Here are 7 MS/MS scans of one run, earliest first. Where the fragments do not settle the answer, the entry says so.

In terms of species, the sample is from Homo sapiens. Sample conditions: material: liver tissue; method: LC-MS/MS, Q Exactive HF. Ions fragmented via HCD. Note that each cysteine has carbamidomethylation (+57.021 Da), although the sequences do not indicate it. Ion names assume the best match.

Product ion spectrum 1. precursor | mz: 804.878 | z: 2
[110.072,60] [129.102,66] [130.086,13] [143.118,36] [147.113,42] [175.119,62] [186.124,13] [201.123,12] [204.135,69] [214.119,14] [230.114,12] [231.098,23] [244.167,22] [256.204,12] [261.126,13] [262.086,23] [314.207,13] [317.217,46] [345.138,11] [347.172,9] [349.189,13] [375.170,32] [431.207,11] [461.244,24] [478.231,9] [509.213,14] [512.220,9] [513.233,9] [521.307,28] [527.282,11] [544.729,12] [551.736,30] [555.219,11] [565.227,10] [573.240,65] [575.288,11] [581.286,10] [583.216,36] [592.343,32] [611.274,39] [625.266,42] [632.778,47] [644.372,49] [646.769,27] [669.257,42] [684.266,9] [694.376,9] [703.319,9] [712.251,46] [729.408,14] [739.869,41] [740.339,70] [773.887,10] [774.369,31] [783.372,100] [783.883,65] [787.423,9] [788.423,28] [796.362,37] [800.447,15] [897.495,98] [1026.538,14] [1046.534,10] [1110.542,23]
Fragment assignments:
ion	m/z
imm(H)	110.07
y1-H2O	129.10
y1-NH3	130.09
y1	147.11
y2-H2O	186.12
y2	204.14
y3	317.22
b11++	509.21
y5	521.31
b12++	544.73
b13++	573.24
internal-PAHAGF	581.29
b7	583.22
y6	592.34
b14++	646.77
a8	684.27
b15++	703.32
b8	712.25
y7	729.41
y16++	739.87
p-NH3++	796.36
y8	800.45
y9	897.50
y10	1026.54
Best hit: (carb)-SGGGSGHEPAHAGFIGK
Certainty: almost certain
Not ruled out: n/a
Chemical formula: C68H101N23O23; Backbone bonds with an ion: 11 of 16; Protein: Triokinase/FMN cyclase (TKFC, Q3LXA3); Protein's organism: Homo sapiens

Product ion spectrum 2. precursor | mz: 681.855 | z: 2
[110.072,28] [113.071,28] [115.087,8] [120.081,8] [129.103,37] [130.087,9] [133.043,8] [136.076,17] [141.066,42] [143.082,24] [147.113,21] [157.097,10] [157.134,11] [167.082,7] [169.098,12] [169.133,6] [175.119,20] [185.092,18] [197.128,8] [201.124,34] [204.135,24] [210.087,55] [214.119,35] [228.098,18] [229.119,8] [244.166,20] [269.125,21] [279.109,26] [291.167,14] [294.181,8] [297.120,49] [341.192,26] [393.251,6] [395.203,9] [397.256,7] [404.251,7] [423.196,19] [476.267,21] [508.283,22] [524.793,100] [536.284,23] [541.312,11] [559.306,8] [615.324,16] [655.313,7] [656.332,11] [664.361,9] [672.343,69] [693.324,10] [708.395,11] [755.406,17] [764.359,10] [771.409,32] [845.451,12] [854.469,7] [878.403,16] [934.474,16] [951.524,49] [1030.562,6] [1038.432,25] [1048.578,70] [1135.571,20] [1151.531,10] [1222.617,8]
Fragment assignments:
ion	m/z
imm(H)	110.07
a1	113.07
y1-H2O	129.10
y1-NH3	130.09
b1	141.07
y1	147.11
internal-SP-CO	157.10
internal-SP-H2O	167.08
internal-PV-CO	169.13
internal-SP	185.09
internal-PV	197.13
internal-TV	201.12
y2	204.14
b2-H2O	210.09
b2	228.10
internal-PPV	294.18
b3-H2O	297.12
y3	341.19
internal-PPVV	393.25
internal-TVHG	395.20
y9++	476.27
y10++	524.79
y5	541.31
y11-H2O++	559.31
y6	656.33
y7	755.41
y8	854.47
y9	951.52
y10-H2O	1030.56
y10	1048.58
Best hit: (carb)-PSSPPVVDTVHGK
Certainty: almost certain
Not ruled out: n/a
Chemical formula: C59H95N17O20; Backbone bonds with an ion: 11 of 12; Protein: Liver carboxylesterase 1 (CES1, P23141); Protein's organism: Homo sapiens

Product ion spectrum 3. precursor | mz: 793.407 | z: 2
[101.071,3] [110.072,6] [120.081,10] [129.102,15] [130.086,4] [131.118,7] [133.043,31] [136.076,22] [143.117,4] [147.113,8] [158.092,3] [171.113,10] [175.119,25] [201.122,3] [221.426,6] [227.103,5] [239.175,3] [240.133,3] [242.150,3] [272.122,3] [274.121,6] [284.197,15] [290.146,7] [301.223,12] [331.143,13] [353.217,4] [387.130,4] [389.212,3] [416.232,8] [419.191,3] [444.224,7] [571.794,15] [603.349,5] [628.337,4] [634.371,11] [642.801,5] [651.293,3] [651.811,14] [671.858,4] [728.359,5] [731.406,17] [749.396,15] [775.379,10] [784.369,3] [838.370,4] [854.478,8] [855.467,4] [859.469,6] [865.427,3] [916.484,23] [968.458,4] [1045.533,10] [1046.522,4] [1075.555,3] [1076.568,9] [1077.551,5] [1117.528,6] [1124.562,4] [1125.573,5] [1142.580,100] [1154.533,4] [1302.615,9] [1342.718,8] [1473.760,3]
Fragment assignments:
ion	m/z
imm(Q)	101.07
imm(C(cam))	133.04
a2	143.12
y1-NH3	158.09
b2	171.11
y1	175.12
internal-PE	227.10
internal-LC	274.12
b3	284.20
y2	290.15
internal-GLC	331.14
internal-CPE	387.13
y3	389.21
a4	416.23
b4	444.22
y11++	571.79
y5	603.35
y12-H2O++	642.80
y12++	651.81
y14-NH3++	728.36
y7	731.41
b8-NH3	838.37
y8	859.47
y9	916.48
y10	1045.53
y11-H2O	1124.56
y11-H2O M+1	1125.57
y11	1142.58
y12	1302.62
Best hit: LGLCPEGQGATLVDR
Certainty: almost certain
Not ruled out: n/a
Chemical formula: C66H112N20O23S; Backbone bonds with an ion: 11 of 14; Protein: Sterol carrier protein 2 (SCP2, P22307); Protein's organism: Homo sapiens

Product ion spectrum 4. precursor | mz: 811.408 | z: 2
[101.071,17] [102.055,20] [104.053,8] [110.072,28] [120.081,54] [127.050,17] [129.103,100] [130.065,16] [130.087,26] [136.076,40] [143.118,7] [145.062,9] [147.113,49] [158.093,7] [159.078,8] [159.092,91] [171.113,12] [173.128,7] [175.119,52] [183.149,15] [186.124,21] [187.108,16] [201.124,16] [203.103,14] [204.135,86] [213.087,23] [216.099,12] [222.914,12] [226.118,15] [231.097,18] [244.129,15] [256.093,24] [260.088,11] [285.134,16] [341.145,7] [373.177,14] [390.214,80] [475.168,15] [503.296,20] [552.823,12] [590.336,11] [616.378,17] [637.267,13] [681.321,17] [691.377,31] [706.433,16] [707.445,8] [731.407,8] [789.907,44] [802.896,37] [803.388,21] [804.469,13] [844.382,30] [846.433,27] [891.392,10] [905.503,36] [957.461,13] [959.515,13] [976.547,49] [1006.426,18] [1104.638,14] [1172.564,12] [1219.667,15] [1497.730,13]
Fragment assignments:
ion	m/z
imm(E)	102.06
y1-H2O	129.10
y1-NH3	130.09
b1	145.06
y1	147.11
imm(W)	159.09
internal-SL-CO	173.13
y2-H2O	186.12
y2-NH3	187.11
internal-SL	201.12
y2	204.14
internal-DK	244.13
b2-H2O	256.09
y3	390.21
y4	503.30
y10++	552.82
y5	590.34
y6	691.38
p-NH3++	802.90
y7	804.47
y8	905.50
y9-NH3	959.52
y9	976.55
y10	1104.64
y11	1219.67
Best hit: (carb)-TEEDKATITSLWGK
Certainty: almost certain
Not ruled out: n/a
Chemical formula: C70H112N18O26; Backbone bonds with an ion: 12 of 13

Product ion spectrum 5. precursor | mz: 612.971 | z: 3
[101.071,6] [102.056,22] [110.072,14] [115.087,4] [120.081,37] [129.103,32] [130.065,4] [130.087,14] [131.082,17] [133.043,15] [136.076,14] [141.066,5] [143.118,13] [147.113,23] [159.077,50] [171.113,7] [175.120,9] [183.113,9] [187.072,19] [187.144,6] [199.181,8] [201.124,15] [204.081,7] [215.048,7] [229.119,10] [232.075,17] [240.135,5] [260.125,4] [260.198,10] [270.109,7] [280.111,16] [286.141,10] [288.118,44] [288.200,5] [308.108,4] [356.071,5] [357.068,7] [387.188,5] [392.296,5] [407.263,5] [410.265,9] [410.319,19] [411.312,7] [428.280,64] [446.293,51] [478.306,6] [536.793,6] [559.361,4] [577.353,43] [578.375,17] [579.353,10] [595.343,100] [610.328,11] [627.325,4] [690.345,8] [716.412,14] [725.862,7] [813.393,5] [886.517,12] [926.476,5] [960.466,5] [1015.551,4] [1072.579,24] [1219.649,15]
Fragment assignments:
ion	m/z
imm(E)	102.06
imm(H)	110.07
imm(F)	120.08
y1-H2O	129.10
y1-NH3	130.09
a2	131.08
imm(C(cam))	133.04
b2-H2O	141.07
y1	147.11
b2	159.08
a3	260.13
y2	260.20
b3-H2O	270.11
internal-GEV	286.14
b3	288.12
b4	387.19
y3	407.26
y4	478.31
y10++	536.79
y5	579.35
y11++	610.33
y12++	690.35
y6	716.41
y13++	725.86
y8	886.52
y9	1015.55
y10	1072.58
y11	1219.65
Best hit: TGEVACFGEGIHTAFLK
Certainty: almost certain
Not ruled out: n/a
Chemical formula: C82H125N21O25S; Backbone bonds with an ion: 14 of 16; Protein: Carbamoyl-phosphate synthase [ammonia], mitochondrial (CPS1, P31327); Protein's organism: Homo sapiens

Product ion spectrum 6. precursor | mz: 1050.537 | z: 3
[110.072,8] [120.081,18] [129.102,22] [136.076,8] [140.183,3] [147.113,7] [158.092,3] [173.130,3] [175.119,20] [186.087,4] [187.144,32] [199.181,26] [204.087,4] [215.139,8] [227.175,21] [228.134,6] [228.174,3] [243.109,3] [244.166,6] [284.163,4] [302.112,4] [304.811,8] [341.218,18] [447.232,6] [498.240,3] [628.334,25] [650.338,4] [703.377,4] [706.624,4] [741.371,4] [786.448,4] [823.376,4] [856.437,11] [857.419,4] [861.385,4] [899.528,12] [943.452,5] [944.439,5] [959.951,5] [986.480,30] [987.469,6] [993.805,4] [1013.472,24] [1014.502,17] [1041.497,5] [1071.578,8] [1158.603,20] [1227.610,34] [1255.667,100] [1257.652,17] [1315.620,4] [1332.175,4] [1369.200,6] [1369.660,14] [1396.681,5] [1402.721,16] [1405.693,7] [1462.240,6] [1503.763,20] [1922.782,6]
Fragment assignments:
ion	m/z
imm(F)	120.08
y1-NH3	158.09
y1	175.12
internal-NA	186.09
a2	199.18
b2	227.18
internal-LN	228.13
internal-NAG	243.11
b3	341.22
y11++	628.33
y6	786.45
y7	899.53
b19-NH3++	987.47
y9	1071.58
y10	1158.60
y11	1255.67
y12	1402.72
y13	1503.76
Best hit: ILNAGTNTDGFKEQGVTFPSGDIQEQLIR via the M+1 peak
Certainty: more likely than not
Not ruled out: ILNAGTN(deam)TDGFKEQGVTFPSGDIQEQLIR, less likely
A deamidated peptide is hard to tell from a heavier isotope of the unmodified one.
Protein: Fatty acid synthase (FASN, P49327); Protein's organism: Homo sapiens

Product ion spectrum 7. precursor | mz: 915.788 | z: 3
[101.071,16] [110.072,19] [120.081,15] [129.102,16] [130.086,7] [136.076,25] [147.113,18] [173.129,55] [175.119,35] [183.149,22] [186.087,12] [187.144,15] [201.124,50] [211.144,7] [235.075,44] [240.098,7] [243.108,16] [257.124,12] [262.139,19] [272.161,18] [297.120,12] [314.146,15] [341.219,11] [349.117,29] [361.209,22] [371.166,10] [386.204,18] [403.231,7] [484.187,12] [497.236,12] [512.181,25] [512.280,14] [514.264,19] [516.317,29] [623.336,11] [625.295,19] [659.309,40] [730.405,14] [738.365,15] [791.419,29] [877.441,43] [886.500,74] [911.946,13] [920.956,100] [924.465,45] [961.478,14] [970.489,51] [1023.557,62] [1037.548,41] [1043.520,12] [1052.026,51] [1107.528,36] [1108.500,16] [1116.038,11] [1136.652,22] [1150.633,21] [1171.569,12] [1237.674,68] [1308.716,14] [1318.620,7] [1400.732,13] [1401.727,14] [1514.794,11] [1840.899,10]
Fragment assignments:
ion	m/z
imm(Q)	101.07
imm(H)	110.07
imm(Y)	136.08
a2	173.13
y1	175.12
internal-AN	186.09
b2	201.12
internal-NQ	243.11
internal-QQ	257.12
b3	272.16
internal-ANQ	314.15
internal-NQQ	371.17
b4	386.20
b5-NH3	497.24
y9++	512.28
b5	514.26
y4	516.32
b6-NH3	625.30
y6	730.41
y15++	791.42
y17++	877.44
y8	886.50
y18-H2O++	911.95
y18++	920.96
y19-H2O++	961.48
y19++	970.49
y9	1023.56
y20-NH3++	1043.52
y20++	1052.03
y21-NH3++	1107.53
y21++	1116.04
y10	1136.65
y22-NH3++	1171.57
y11	1237.67
y12	1308.72
y18	1840.90
Best hit: SLANQQYVSGDGSEATLHGVVDELVR via the M+1 peak
Certainty: highly likely
Not ruled out: n/a
Chemical formula: C116H186N34O43; Backbone bonds with an ion: 17 of 25; Protein: Probable cysteine--tRNA ligase, mitochondrial (CARS2, Q9HA77); Protein's organism: Homo sapiens